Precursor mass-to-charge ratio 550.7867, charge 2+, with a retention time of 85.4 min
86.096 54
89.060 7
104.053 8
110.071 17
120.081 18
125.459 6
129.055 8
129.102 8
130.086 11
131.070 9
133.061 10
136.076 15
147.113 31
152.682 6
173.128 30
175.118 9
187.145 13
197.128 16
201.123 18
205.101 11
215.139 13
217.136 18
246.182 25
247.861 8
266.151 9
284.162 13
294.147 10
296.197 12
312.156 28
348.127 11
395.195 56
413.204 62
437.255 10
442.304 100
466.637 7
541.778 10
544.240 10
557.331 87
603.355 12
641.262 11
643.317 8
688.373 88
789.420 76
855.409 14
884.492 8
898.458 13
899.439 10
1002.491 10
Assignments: [(442.304, "y(4)"), (688.373, "y(6)"), (557.331, "y(5)"), (789.420, "y(7)"), (413.204, "b(4)"), (395.195, "b(4)-H2O"), (86.096, "imm. L/I"), (147.113, "y(1)"), (173.128, "internal SL-CO"), (312.156, "b(3)"), (246.182, "y(2)"), (201.123, "internal SL"), (197.128, "internal PV"), (187.145, "internal LT-CO"), (215.139, "internal LT"), (284.162, "a(3)"), (296.197, "internal PVV"), (641.262, "b(6)-H2O"), (130.086, "y(1)-NH3"), (541.778, "parent-H2O++"), (294.147, "b(3)-H2O"), (544.240, "b(5)"), (104.053, "imm. M"), (129.102, "y(1)-H2O"), (884.492, "y(8)-H2O")]
Suggested sequence: [-17.0265]-QSLTMDPVVK, probability 99%
Chemical formula: C48H81N11O16S
Precursor mass error: +0.5 ppm
Share of listed intensity explained: 76%
Bond coverage: 6 of 9
Source protein: Heat shock 70 kDa protein 4 (HSPA4, P34932)
Species: Homo sapiens
Precursor neutral mass: 1099.559 Da

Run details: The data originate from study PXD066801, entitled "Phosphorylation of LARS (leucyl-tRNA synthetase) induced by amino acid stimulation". Organism(s): Homo sapiens. Conditions of this sample: strain: HEK293T; material: cells; genotype: overexpression of FLAG-tagged LARS; extract: anti-FLAG affinity purification, in-gel digest of LARS band. The sample was digested using trypsin. Run on Orbitrap Eclipse.